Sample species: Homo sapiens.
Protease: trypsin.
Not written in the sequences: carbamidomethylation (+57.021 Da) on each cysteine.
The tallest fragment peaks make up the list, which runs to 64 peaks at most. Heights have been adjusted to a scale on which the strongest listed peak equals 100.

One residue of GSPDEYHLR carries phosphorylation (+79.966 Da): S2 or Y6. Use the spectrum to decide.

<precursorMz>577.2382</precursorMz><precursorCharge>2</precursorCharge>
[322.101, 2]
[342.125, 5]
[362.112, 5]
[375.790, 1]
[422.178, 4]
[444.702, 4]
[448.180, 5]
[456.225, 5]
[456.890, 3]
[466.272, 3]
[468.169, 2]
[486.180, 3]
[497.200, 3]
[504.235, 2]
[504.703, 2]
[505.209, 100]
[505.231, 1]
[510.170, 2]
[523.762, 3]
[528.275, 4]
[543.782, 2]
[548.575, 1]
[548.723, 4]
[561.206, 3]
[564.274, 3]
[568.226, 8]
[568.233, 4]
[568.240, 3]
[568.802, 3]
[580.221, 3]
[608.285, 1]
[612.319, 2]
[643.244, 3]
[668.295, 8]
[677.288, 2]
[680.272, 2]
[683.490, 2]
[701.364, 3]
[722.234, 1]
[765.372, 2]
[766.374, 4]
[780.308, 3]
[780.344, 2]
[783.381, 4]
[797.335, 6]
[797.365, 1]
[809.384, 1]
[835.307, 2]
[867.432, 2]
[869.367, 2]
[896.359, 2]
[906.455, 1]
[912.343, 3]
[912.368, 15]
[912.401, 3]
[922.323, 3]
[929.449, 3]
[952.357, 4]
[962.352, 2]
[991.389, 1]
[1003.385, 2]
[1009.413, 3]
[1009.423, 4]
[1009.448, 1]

What is seen for y7++ at 505.209, y4 at 668.295 and y6 at 912.368 fits Y6 and does not fit S2. Y6 is the site: GSPDEY[+79.9663]HLR.

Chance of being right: 0.99
Fragment annotation:
| m/z | ion |
|---|---|
| 505.209 | y7++ |
| 912.368 | y6 |
| 668.295 | y4 |
| 797.335 | y5 |
| 568.233 | p-H2O++ |
| 548.723 | y8++ |
| 1009.413 | y7 |
| 780.308 | y5-NH3 |
| 486.180 | b5 |
| 468.169 | b5-H2O |
| 835.307 | int(PDEY[+79.9663]HL) |
| 991.389 | y7-H2O |